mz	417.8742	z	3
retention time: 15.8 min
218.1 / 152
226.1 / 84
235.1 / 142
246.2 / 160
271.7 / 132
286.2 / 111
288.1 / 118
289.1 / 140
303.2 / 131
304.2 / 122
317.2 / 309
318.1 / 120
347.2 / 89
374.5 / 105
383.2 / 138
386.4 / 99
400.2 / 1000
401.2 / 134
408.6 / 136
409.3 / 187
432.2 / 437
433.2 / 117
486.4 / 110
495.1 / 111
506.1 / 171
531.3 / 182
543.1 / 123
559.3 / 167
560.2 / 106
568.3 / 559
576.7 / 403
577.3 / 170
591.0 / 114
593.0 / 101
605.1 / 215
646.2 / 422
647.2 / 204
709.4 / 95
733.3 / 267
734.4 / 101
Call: VYRADSQDAAR - high, 99%
Modified residues: none | Calculated mass: 1250.6004 Da | Error: +0.3 ppm | Explained intensity: 22% | Backbone bonds with an ion: 5 of 10 | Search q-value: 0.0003 | Species: Bacillus subtilis | Residues whose order the peaks leave open: Y2-D5, S6-Q7, A10-R11
Fragment ions:
218.1 / 152 = unassigned
226.1 / 84 = unassigned
235.1 / 142 = a2
246.2 / 160 = y2
271.7 / 132 = unassigned
286.2 / 111 = unassigned
288.1 / 118 = unassigned
289.1 / 140 = unassigned
303.2 / 131 = b5++
304.2 / 122 = unassigned
317.2 / 309 = y3
318.1 / 120 = unassigned
347.2 / 89 = unassigned
374.5 / 105 = unassigned
383.2 / 138 = unassigned
386.4 / 99 = unassigned
400.2 / 1000 = unassigned
401.2 / 134 = unassigned
408.6 / 136 = unassigned
409.3 / 187 = unassigned
432.2 / 437 = y4
433.2 / 117 = y4 iso1
486.4 / 110 = unassigned
495.1 / 111 = unassigned
506.1 / 171 = unassigned
531.3 / 182 = unassigned
543.1 / 123 = unassigned
559.3 / 167 = unassigned
560.2 / 106 = unassigned
568.3 / 559 = unassigned
576.7 / 403 = y10++
577.3 / 170 = unassigned
591.0 / 114 = unassigned
593.0 / 101 = unassigned
605.1 / 215 = unassigned
646.2 / 422 = unassigned
647.2 / 204 = unassigned
709.4 / 95 = unassigned
733.3 / 267 = unassigned
734.4 / 101 = unassigned

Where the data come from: The sample was taken from Bacillus subtilis subsp. subtilis NCIB 3610 = ATCC 6051 = DSM 10. Conditions of this sample: strain: NCIB 3610; material: pellicle biofilm cells; time: 28 h. Digestion protease: trypsin. Acquired with HCD fragmentation. Fragment m/z values are accurate only to about 0.5.